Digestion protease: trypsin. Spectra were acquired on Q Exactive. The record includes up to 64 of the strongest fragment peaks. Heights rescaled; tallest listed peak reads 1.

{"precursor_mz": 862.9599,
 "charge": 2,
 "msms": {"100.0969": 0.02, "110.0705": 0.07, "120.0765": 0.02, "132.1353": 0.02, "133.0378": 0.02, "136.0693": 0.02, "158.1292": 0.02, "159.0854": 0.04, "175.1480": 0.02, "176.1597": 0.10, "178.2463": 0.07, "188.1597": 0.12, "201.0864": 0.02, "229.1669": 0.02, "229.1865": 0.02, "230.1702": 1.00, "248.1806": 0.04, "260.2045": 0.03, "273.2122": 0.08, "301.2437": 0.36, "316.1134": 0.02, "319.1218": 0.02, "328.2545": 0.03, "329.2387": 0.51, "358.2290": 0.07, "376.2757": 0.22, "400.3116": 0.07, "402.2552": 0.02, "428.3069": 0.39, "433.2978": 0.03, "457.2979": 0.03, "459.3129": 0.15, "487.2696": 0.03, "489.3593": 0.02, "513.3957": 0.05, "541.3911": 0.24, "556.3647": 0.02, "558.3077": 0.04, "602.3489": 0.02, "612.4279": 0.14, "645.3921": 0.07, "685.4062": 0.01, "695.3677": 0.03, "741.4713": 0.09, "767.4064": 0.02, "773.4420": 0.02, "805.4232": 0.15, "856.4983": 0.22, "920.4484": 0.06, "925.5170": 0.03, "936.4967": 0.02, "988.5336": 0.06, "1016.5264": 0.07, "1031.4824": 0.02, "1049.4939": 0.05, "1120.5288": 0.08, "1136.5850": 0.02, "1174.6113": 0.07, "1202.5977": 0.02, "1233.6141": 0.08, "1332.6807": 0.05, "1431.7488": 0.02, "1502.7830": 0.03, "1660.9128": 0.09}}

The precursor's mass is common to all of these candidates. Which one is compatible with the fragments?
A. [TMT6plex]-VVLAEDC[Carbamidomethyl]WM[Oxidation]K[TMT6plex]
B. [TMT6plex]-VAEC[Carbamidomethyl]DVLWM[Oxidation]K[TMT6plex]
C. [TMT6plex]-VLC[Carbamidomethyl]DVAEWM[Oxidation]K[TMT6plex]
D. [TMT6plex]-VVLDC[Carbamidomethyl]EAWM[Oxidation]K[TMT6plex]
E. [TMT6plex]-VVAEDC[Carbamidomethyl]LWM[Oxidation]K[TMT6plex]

Answer: A
A count of matched b and y ions gives 9 for A, 4 for B, 5 for C, 6 for D and 5 for E.

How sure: 99%
Ions assigned: 230.17 (cleaved tag) | 329.24 (b1+) | 428.31 (b2+) | 301.24 (a1+) | 541.39 (b3+) | 856.50 (b6+) | 376.28 (y1+) | 459.31 (y2-CH4SO+) | 805.42 (y4-CH4SO+) | 612.43 (b4+) | 741.47 (b5+) | 1120.53 (y7-CH4SO+) | 1233.61 (y8-CH4SO+) | 1174.61 (a8+) | 645.39 (y3-CH4SO+) | 400.31 (a2+) | 1016.53 (b7+) | 988.53 (a7+) | 920.45 (y5-CH4SO+) | 1332.68 (y9-CH4SO+) | 1049.49 (y6-CH4SO+) | 513.40 (a3+) | 1202.60 (b8+) | 201.09 (internal AE) | 316.11 (internal AED)